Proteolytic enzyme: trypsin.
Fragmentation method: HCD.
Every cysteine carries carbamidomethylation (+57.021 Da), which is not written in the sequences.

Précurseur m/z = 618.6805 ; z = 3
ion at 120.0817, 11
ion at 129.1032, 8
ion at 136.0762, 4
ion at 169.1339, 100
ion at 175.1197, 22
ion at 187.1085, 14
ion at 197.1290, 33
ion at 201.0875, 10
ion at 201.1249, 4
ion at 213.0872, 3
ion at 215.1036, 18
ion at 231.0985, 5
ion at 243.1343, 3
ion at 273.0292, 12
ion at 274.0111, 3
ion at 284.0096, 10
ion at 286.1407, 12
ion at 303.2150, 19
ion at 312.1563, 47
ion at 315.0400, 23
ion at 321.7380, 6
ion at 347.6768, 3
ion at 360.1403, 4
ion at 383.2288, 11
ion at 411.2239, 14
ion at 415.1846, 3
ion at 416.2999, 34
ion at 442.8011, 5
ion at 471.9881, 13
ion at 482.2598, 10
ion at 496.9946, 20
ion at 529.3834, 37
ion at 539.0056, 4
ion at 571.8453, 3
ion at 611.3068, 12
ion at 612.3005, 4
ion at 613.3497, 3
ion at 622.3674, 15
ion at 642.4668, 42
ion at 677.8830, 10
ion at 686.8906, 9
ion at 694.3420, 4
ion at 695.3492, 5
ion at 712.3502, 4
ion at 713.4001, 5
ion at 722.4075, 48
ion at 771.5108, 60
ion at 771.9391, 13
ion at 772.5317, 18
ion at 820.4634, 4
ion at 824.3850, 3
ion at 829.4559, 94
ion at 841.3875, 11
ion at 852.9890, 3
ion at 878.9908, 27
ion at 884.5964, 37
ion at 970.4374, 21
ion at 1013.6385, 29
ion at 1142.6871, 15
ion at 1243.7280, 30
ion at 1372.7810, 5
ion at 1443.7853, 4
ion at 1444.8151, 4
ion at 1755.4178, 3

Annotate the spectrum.
175.1197 = y1 +R, 303.2150 = y2 +K, 416.2999 = y3 +L, 529.3834 = y4 +L, 642.4668 = y5 +L, 321.7380 = y5(2+), 771.5108 = y6 +E, 884.5964 = y7 +L, 442.8011 = y7(2+), 1013.6385 = y8 +E, 1142.6871 = y9 +E, 571.8453 = y9(2+), 1243.7280 = y10 +T, 622.3674 = y10(2+), 1372.7810 = y11 +E, 686.8906 = y11(2+), 722.4075 = y12(2+) +A, 771.9391 = y13(2+) +V, 829.4559 = y14(2+) +D, 878.9908 = y15(2+) +V, 197.1290 = b2 +PV, 312.1563 = b3 +D, 411.2239 = b4 +V, 482.2598 = b5 +A, 611.3068 = b6 +E, 712.3502 = b7 +T, 841.3875 = b8 +E, 970.4374 = b9 +E, 677.8830 = y11-H2O(2+), 713.4001 = y12-H2O(2+), 694.3420 = b7-H2O, 169.1339 = a2, 383.2288 = a4, 187.1085 = VD-CO internal, 201.0875 = AE internal, 213.0872 = ET-H2O internal, 215.1036 = VD internal, 231.0985 = ET internal, 243.1343 = EL internal, 286.1407 = DVA internal, 360.1403 = ETE internal, 415.1846 = DVAE internal

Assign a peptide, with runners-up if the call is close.
PVDVAETEELELLLKR - 99%

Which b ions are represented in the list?
b2, b3, b4, b5, b6, b7, b8 and b9.